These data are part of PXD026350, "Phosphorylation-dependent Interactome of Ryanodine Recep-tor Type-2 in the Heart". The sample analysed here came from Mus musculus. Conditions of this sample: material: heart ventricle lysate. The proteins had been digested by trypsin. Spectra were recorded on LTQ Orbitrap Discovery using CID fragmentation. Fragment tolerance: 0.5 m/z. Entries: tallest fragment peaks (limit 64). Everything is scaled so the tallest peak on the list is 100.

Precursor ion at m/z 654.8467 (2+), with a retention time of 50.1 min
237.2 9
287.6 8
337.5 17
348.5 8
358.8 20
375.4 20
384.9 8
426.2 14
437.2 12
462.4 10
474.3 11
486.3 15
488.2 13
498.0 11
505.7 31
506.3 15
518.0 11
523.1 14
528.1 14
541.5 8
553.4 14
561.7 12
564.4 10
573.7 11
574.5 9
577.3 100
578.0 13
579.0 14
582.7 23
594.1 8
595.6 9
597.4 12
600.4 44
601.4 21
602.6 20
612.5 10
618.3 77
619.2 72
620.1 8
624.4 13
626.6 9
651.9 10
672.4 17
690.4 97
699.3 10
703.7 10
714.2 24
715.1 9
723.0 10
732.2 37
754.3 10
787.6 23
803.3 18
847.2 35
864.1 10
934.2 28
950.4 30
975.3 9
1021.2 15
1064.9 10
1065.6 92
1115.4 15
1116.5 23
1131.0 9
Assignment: (cam)-SVDFLLDSSLR
Probability: 0.90
Alternative assignments: none
PTMs: carbamidomethylation on the N-terminus
Chemical formula: C57H93N15O20
Backbone bonds with an ion: 9 of 10
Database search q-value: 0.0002
Source protein: Mitochondrial fission process protein 1 (Mtfp1, Q9CRB8)
Protein positions: 144-154
Organism: Mus musculus
Neutral mass: 1307.679 Da
Order not shown by the fragments: L10-R11
Fragment ions: 577.3: y5; 690.4: y6; 803.3: y7; 950.4: y8; 1065.6: y9; 582.7: y10^2; 358.8: b3; 732.2: b6; 847.2: b7; 934.2: b8; 1021.2: b9; 488.2: b4-H2O; 714.2: b6-H2O; 1116.5: b10-H2O; 715.1: b6-H2O+i